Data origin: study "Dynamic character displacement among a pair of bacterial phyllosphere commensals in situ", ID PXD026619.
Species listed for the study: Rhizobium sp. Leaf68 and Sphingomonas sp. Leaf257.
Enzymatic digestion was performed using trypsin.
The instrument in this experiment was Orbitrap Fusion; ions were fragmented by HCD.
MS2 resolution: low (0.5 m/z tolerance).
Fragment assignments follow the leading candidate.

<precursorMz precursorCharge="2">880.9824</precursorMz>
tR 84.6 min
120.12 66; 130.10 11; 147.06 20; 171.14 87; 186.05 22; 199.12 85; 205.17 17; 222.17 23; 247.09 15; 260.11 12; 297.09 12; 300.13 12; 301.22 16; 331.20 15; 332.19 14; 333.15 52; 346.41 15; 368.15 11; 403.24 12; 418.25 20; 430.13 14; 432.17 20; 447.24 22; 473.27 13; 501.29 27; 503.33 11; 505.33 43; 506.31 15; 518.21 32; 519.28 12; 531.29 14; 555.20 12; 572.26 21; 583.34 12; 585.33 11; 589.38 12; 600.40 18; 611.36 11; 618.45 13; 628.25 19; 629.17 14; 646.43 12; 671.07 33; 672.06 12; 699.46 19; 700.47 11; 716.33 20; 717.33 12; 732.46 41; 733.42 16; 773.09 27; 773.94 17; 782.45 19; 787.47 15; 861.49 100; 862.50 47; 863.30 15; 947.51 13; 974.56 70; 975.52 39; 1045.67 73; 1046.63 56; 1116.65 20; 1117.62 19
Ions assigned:
mz,ion
147.06,y1 +K
260.11,y2 +I
331.20,y3 +A
418.25,y4 +S
505.33,y5 +S
618.45,y6 +L
732.46,y7 +N
861.49,y8 +E
974.56,y9 +I
1045.67,y10 +A
1116.65,y11 +A
199.12,b2 +VV
403.24,b4 +FG
531.29,b5 +Q
716.33,b7 +NA
787.47,b8 +A
130.10,y1-NH3
600.40,y6-H2O
628.25,b6-NH3
171.14,a2
503.33,a5
699.46,b7-NH3 or y14-H2O++
120.12,F immonium
506.31,y5 isotope
733.42,y7 isotope
862.50,y8 isotope
975.52,y9 isotope
1046.63,y10 isotope
Possible peptides:
1. VVFGQNAAIENLSSAIK - high
Mods: none | Chemical formula: C78H129N21O25 | Calculated mass: 1759.9468 Da | Intensity explained: 61% | Cleavages seen: 14 of 16 | Precursor neutral mass: 1759.950 Da